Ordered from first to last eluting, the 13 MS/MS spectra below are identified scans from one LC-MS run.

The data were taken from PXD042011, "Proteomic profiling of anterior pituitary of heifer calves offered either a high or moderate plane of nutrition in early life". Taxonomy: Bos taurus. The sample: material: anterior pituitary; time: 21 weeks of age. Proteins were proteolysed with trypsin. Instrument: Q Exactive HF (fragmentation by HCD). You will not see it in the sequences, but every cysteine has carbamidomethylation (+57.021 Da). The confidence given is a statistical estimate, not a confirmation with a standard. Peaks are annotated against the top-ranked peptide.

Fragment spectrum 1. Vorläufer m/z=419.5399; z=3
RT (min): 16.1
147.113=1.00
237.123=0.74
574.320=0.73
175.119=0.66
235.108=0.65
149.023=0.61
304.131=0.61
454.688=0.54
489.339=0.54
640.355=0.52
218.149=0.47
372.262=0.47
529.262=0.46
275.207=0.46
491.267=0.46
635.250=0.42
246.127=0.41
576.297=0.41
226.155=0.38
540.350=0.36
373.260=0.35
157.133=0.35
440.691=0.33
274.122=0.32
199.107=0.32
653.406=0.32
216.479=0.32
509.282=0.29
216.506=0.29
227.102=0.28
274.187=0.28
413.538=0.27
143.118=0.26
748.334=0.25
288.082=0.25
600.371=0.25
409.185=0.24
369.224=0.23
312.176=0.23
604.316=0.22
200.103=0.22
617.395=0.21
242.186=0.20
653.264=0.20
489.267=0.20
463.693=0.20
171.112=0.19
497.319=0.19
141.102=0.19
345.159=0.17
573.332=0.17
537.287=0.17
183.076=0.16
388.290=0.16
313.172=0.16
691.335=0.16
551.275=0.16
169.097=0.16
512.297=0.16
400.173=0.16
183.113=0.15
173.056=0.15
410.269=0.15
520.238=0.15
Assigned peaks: y1 = 147.113, y2 = 218.149, y4 = 491.267, b5 = 653.264, b7^2 = 463.693, b8^2 = 520.238, b5-H2O = 635.250, b6-H2O = 748.334, b7-H2O^2 = 454.688, precursor-H2O^3 = 413.538
Interpretation: EDDRHLCLAK
Confidence: confident
Monoisotopic mass: 1255.5979 Da | Matched intensity: 19% | Observed mass: 1255.598 Da
Probable co-eluting peptide: LKGDDLQTIKK [z=3] - b2 = 242.186, y2 = 275.207, y3 = 388.290, y4 = 489.339, b5 = 529.262, y5 = 617.395

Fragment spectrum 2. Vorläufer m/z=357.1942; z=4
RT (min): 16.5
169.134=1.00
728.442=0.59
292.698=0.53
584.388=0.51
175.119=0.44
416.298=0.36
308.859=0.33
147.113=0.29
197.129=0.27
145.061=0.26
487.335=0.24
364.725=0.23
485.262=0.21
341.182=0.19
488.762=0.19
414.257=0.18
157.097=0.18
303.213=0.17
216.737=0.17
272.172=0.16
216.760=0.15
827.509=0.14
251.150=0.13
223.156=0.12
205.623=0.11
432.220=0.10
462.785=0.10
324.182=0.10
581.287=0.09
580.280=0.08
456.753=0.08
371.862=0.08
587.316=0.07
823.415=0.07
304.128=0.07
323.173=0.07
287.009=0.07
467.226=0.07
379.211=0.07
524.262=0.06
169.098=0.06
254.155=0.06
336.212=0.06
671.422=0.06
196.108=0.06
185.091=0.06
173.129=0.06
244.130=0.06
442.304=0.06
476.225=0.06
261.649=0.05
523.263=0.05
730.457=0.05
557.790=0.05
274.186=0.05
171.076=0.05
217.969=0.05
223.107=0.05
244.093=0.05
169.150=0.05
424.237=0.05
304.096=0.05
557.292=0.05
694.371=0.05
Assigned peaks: y1 = 175.119, y6^2 = 324.182, y8^2 = 432.220, y9^2 = 488.762, y10^2 = 557.292, y10^3 = 371.862, y10^2 13C = 557.790
Interpretation: AGALHITDTTGGRR
Confidence: fairly confident
Monoisotopic mass: 1424.7484 Da | Matched intensity: 10% | Observed mass: 1424.748 Da

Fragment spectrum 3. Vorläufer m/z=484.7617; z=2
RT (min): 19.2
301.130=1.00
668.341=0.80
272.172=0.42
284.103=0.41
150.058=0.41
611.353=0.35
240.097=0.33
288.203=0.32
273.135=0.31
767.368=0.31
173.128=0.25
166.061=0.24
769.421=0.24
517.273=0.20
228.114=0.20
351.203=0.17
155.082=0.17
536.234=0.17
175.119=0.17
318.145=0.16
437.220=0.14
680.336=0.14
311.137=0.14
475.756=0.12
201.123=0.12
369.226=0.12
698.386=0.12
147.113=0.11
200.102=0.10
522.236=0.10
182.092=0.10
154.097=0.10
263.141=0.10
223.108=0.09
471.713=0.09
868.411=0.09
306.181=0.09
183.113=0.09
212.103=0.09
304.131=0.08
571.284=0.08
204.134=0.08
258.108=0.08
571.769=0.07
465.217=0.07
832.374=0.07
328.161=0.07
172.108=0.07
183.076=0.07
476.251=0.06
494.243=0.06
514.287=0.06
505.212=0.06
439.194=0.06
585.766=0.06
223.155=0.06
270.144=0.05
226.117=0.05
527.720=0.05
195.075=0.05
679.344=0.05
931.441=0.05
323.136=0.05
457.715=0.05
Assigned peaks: y1 = 175.119, y2 = 272.172, y5 = 611.353, y5^2 = 306.181, y6 = 698.386, y7 = 769.421, b2 = 200.102, b2-H2O = 182.092, b2-NH3 = 183.076, b5-H2O = 437.220, b7-H2O = 679.344, b7-NH3 = 680.336, a2 = 172.108, precursor-H2O^2 = 475.756, precursor-NH3^2 = 476.251
Interpretation: QAASPLEPR
Confidence: confident
Monoisotopic mass: 967.5087 Da | Matched intensity: 22% | Observed mass: 967.509 Da

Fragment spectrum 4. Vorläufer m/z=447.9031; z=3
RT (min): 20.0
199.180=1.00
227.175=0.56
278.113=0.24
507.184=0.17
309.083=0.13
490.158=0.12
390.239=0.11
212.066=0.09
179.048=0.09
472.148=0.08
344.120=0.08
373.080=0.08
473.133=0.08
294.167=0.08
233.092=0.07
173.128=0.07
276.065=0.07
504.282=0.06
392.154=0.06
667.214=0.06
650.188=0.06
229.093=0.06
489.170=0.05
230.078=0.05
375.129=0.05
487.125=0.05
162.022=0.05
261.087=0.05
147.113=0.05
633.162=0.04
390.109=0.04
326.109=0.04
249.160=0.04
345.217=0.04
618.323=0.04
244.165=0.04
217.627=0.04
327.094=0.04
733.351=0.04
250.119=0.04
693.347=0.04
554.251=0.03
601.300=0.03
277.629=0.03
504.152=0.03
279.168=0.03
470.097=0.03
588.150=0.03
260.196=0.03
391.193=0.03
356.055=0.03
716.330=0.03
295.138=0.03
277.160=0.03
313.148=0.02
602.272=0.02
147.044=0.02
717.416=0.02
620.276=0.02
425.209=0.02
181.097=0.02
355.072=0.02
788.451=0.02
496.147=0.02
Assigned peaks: y1 = 147.113, y2 = 260.196, y6 = 717.416, y7 = 788.451, b2 = 294.167, b3 = 425.209, b4 = 554.251, b4^2 = 277.629, b5^2 = 313.148
Interpretation: RHMEASLQELK
Confidence: fairly confident
Monoisotopic mass: 1340.6871 Da | Matched intensity: 6% | Observed mass: 1340.687 Da

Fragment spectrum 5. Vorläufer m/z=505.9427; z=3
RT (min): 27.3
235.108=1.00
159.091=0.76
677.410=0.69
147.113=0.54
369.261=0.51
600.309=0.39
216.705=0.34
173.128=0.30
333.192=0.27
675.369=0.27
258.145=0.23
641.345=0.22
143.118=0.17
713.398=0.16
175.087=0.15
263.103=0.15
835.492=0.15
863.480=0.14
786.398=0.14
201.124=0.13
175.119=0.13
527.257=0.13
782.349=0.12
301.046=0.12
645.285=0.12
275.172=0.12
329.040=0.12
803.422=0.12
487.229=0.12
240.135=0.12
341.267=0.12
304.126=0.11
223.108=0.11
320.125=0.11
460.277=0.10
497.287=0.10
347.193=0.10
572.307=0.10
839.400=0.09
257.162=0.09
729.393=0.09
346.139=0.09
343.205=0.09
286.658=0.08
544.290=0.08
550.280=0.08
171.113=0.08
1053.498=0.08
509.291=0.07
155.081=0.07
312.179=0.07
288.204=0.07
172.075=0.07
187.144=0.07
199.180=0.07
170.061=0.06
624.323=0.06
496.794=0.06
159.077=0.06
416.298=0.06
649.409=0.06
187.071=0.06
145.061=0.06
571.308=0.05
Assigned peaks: y1 = 147.113, y3 = 347.193, y4 = 460.277, y6 = 675.369, y7 = 803.422, b4 = 487.229, b5 = 600.309, b6 = 713.398, y2-H2O = 258.145, y5-NH3 = 571.308, y7-NH3 = 786.398, b4-H2O^2 = 235.108
Interpretation: SNRELLQSQLAEK
Confidence: confident
Monoisotopic mass: 1514.8053 Da | Matched intensity: 30% | Observed mass: 1514.806 Da
Probable co-eluting peptide: RVLPPNWK [z=2] - y2 = 333.192, b3 = 369.261, y4 = 544.290, y5 = 641.345, b6 = 677.410

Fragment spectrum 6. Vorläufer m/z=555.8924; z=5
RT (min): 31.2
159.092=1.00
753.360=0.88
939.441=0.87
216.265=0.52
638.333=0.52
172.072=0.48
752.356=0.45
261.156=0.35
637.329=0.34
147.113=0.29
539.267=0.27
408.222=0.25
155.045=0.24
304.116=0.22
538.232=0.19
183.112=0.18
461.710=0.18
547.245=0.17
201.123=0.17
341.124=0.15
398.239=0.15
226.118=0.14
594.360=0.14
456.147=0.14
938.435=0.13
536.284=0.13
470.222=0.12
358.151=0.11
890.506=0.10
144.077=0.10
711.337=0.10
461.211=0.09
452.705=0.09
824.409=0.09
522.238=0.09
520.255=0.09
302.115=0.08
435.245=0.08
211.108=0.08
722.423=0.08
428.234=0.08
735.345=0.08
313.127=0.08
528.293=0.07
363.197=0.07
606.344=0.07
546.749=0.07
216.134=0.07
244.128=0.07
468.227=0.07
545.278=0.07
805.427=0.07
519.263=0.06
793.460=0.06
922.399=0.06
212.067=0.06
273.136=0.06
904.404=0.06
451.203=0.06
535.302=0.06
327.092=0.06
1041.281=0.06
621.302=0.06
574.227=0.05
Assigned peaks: y1 = 147.113, y4 = 398.239, y6 = 594.360, y8 = 722.423, y9 = 793.460, y10 = 890.506, b2 = 244.128, b2-H2O = 226.118, a2 = 216.134
Interpretation: KDESHSTSFKPPEVTSKPAGAPVPGPK
Confidence: fairly confident
Monoisotopic mass: 2774.4239 Da | Matched intensity: 10% | Observed mass: 2774.426 Da
Probable co-eluting peptide: GNWDTQFNK [z=2] - b2 = 172.072, y2 = 261.156, b3 = 358.151, y3 = 408.222, y4 = 536.284, b5 = 574.227, y5 = 637.329, y6 = 752.356, y7 = 938.435

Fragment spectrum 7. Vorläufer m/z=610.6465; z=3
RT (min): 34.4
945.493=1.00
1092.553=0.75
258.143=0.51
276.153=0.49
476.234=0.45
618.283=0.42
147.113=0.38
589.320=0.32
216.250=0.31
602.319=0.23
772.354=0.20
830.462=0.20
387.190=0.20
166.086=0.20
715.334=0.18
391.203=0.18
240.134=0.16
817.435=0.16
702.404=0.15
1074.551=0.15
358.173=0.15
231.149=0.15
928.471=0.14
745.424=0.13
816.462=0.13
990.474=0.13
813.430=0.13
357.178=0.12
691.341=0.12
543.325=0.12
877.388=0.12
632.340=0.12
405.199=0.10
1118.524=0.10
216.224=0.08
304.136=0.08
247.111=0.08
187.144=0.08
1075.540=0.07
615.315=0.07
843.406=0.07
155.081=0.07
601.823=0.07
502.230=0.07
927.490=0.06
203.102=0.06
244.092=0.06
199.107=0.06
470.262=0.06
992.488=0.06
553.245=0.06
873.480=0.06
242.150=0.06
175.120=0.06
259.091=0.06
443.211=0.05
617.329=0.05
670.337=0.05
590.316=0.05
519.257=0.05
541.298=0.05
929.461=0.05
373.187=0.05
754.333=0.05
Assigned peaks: y1 = 147.113, y7 = 817.435, y8 = 945.493, b2 = 258.143, b3 = 387.190, b6 = 772.354, b7^2 = 443.211, y8-H2O = 927.490, y8-NH3 = 928.471, b2-H2O = 240.134, b6-H2O = 754.333, int INE = 357.178, int INEL = 470.262
Interpretation: EKEEQQLQSNINELK
Confidence: fairly confident
Monoisotopic mass: 1828.9167 Da | Matched intensity: 30% | Observed mass: 1828.918 Da

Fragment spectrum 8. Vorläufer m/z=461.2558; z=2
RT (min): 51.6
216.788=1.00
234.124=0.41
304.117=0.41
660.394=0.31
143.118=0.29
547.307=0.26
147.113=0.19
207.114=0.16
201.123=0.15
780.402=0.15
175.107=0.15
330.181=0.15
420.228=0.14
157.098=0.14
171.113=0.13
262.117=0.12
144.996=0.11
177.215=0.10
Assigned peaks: y1 = 147.113, y5 = 547.307, y6 = 660.394, b2 = 262.117, a2 = 234.124
Interpretation: NFLASIEK
Confidence: fairly confident
Monoisotopic mass: 920.4967 Da | Matched intensity: 30% | Observed mass: 920.497 Da

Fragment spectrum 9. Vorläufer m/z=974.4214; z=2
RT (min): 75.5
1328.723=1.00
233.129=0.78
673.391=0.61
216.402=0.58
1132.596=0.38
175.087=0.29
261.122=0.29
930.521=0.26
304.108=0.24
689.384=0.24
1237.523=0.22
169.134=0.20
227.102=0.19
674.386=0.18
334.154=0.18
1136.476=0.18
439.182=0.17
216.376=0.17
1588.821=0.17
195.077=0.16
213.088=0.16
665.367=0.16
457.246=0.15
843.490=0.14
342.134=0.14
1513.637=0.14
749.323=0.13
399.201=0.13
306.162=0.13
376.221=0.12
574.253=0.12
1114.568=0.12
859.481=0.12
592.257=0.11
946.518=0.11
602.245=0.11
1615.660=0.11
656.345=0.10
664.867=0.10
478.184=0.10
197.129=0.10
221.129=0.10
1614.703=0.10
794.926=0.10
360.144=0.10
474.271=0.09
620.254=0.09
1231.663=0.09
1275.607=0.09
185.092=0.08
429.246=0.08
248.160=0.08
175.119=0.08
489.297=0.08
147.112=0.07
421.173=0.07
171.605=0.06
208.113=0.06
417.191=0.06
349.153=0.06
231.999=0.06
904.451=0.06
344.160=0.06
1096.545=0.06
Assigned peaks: y1 = 175.119, y4 = 474.271, y6 = 749.323, y10 = 1136.476, y11 = 1237.523, y13 = 1513.637, y14 = 1614.703, b2 = 334.154, y4-NH3 = 457.246, b3-H2O = 417.191, a2 = 306.162
Interpretation: FWTFETGCAVCDEGLR
Confidence: fairly confident
Monoisotopic mass: 1946.8291 Da | Matched intensity: 13% | Observed mass: 1946.828 Da

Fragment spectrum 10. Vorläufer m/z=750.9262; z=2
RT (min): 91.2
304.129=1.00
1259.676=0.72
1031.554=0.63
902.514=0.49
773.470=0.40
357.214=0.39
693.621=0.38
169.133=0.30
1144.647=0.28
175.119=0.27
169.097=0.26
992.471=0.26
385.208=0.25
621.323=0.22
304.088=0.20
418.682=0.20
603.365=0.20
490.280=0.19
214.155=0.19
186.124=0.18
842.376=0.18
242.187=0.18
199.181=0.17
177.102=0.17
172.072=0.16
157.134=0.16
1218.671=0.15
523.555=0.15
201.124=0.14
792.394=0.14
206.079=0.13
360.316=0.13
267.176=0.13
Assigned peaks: y1 = 175.119, y4 = 490.280, y5 = 603.365, y7 = 773.470, y8 = 902.514, y9 = 1031.554, y10 = 1144.647, y11 = 1259.676, b2 = 242.187, b3 = 357.214
Interpretation: LKDLEEGILALMR
Confidence: confident
Monoisotopic mass: 1499.8382 Da | Matched intensity: 42% | Observed mass: 1499.838 Da

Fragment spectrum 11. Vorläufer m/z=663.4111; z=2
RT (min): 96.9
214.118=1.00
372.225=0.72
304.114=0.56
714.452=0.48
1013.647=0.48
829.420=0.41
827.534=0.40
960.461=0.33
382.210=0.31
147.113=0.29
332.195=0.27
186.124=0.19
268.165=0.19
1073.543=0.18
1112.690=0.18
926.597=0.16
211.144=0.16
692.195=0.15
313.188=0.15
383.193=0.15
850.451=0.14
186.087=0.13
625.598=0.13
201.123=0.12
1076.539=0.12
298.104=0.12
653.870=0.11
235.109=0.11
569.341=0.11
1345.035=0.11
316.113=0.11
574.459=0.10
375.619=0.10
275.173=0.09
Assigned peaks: y1 = 147.113, y2 = 275.173, y3 = 332.195, y7 = 714.452, y8 = 827.534, y9 = 926.597, y10 = 1013.647, y11 = 1112.690, b2 = 214.118, b3 = 313.188, b4-H2O = 382.210, b4-NH3 = 383.193, a2 = 186.124, int GQ = 186.087
Interpretation: VNVSVLGVLLGQK
Confidence: confident
Monoisotopic mass: 1324.8078 Da | Matched intensity: 51% | Observed mass: 1324.808 Da
Probable co-eluting peptide: RLLEGMEMIFGQVIPGAK [z=3] - y4 = 372.225, b5 = 569.341, b7 = 829.420, b8 = 960.461, b9 = 1073.543

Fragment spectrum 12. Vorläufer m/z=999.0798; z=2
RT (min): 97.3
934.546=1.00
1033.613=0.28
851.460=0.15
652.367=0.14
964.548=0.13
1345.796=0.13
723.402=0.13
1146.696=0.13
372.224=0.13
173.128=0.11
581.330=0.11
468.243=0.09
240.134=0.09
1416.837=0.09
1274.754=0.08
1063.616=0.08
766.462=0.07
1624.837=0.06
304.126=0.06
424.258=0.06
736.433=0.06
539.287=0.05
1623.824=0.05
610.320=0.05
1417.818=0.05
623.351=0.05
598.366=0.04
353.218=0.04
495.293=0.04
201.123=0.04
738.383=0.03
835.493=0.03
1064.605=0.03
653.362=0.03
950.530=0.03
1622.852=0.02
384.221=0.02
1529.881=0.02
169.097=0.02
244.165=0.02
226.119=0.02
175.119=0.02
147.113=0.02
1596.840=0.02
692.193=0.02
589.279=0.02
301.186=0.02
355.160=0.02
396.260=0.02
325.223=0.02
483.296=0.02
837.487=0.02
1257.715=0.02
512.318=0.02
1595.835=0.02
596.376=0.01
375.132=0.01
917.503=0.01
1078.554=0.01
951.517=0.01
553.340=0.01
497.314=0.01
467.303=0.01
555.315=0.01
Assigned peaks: y1 = 175.119, y6 = 598.366, y8 = 766.462, y9 = 837.487, y10 = 934.546, y11 = 1033.613, y12 = 1146.696, y13 = 1274.754, y14 = 1345.796, y15 = 1416.837, b5 = 468.243, b6 = 581.330, b7 = 652.367, b8 = 723.402, b9 = 851.460, b10 = 964.548, b11 = 1063.616, y13-NH3 = 1257.715, a2 = 201.123, int PA = 169.097, int PAA = 240.134, int PAAL = 353.218, int DPAA = 355.160, int LAAQ = 384.221, int PAALA = 424.258, int PAALAA = 495.293
Interpretation: LDPAALAAQLVPAPAPAAALR
Confidence: confident
Monoisotopic mass: 1996.1469 Da | Matched intensity: 71% | Observed mass: 1996.145 Da

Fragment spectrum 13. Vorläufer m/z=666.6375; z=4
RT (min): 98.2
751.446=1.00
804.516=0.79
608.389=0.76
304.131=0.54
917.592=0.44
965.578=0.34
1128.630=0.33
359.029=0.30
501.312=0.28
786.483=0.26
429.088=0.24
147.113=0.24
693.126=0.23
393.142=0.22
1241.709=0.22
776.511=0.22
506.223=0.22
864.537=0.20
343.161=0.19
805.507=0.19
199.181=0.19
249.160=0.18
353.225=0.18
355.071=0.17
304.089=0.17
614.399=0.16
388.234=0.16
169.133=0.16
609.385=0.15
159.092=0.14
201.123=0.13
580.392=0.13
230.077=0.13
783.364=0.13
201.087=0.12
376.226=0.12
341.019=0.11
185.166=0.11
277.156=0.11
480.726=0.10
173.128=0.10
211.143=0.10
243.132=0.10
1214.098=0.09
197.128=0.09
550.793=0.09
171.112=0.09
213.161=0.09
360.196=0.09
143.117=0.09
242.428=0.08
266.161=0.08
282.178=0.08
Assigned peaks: y1 = 147.113, y7 = 751.446, y7^2 = 376.226, y8 = 864.537, y9 = 965.578, y10 = 1128.630, y11 = 1241.709, b2 = 171.112, b6 = 608.389, b7^2 = 353.225, b8 = 804.516, b9 = 917.592, y2-H2O = 266.161, a2 = 143.117, a6 = 580.392, a8 = 776.511, int PV-CO = 169.133, int VL-CO = 185.166, int PV = 197.128, int PL = 211.143, int VL = 213.161, int ND = 230.077, int LY-CO = 249.160, int LY = 277.156, int NDI = 343.161, int YND = 393.142, int LYND = 506.223
Interpretation: LGRPLAPVLYNDILYTLPTLGVHK
Confidence: fairly confident
Monoisotopic mass: 2662.5210 Da | Matched intensity: 61% | Observed mass: 2662.521 Da